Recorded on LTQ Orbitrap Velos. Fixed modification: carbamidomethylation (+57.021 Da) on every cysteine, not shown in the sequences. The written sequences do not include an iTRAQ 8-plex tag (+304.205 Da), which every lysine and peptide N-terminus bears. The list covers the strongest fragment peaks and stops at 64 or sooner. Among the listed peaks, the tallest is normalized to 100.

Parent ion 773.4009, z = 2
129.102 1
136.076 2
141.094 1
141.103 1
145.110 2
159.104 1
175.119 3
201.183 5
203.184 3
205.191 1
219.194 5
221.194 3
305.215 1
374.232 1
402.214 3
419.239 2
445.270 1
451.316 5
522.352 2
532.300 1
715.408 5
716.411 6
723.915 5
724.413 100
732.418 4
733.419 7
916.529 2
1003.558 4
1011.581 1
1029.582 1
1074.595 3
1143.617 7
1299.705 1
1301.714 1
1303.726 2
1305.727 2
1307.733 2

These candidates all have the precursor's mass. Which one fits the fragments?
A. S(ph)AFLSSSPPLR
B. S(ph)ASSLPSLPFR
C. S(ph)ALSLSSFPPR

The answer is S(ph)ASSLPSLPFR, option B.

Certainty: 0.99
Fragment ions:
y1 175.119
whole tag 305.215
y3-NH3 402.214
y3 419.239
b2-H3PO4 445.270
b3-H3PO4 532.300
y6 716.411
precursor-H3PO4^2 724.413
b5-H3PO4 732.418
y8 916.529
y9 1003.558
b8-H3PO4 1029.582
y10 1074.595